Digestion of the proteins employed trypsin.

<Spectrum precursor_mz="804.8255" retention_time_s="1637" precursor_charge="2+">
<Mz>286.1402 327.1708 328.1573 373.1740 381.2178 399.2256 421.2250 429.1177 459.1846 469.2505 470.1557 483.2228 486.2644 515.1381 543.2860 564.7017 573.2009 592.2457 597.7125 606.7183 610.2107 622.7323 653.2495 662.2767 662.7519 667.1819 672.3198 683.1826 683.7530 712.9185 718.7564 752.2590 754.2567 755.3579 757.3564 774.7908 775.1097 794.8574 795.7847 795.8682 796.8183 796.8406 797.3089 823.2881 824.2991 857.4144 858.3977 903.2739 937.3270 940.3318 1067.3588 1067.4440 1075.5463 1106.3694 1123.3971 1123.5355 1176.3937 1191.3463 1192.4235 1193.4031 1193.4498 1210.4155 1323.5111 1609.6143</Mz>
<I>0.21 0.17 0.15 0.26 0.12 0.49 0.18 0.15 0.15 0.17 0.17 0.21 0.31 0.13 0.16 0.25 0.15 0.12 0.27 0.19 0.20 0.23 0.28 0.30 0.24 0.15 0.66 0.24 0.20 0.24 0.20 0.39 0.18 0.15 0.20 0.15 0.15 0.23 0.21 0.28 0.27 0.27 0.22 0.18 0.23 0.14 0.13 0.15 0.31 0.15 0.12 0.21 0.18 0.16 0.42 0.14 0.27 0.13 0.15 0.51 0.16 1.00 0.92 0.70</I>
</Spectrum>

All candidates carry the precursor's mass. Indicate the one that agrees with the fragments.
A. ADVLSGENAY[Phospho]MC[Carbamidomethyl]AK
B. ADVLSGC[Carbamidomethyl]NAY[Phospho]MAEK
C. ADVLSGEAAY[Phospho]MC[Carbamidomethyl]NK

(A)
Matched b and y ions: 12 for A, 7 for B and 9 for C.

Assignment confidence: almost certain, 99%
Labelled peaks: b3+ (286.1402); b4-H2O+ (381.2178); b4+ (399.2256); int NAY[Phospho] (429.1177); b5+ (486.2644); b6+ (543.2860); y11-H2O++ (653.2495); b7+ (672.3198); y5+ (752.2590); y6+ (823.2881); b9+ (857.4144); y7+ (937.3270); y9-NH3+ (1106.3694); y9+ (1123.3971); y10-H2O+ (1192.4235); y10-NH3+ (1193.4031); y10+ (1210.4155); y11+ (1323.5111)